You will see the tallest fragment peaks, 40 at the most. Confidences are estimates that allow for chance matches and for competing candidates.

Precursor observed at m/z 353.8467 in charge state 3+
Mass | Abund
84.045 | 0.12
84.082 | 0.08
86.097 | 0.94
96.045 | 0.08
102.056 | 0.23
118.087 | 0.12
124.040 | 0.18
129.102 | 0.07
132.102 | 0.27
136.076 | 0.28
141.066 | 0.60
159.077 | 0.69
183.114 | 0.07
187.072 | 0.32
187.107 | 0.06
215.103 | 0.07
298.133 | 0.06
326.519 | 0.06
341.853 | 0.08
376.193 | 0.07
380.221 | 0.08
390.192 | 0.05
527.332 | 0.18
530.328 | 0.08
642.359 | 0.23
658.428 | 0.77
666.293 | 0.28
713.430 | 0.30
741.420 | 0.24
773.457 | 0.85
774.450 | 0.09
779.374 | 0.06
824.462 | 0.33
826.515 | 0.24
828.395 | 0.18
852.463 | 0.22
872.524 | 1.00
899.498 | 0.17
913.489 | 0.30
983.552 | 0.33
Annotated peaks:
imm(L/I)	86.097
a2	159.077
b2	187.072
b6	666.293
imm(Y)	136.076
imm(E)	102.056
imm(E-H2O)	84.045
y1	118.087
b5²⁺	298.133
b7	779.374
b7²⁺	390.192
Proposed peptide: GERHDALYV
Est. probability: 98%
Theoretical neutral mass: 1058.5145 Da; Precursor mass error: +3.5 ppm; Explained intensity: 30%

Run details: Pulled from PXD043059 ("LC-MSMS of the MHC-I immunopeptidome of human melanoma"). The sample comes from Homo sapiens. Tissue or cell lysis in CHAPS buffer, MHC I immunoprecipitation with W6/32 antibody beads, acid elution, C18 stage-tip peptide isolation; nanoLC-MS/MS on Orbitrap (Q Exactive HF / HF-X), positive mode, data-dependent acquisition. Sample details: extract: MHC class I immunoprecipitated peptides. There was no protease digestion in this experiment.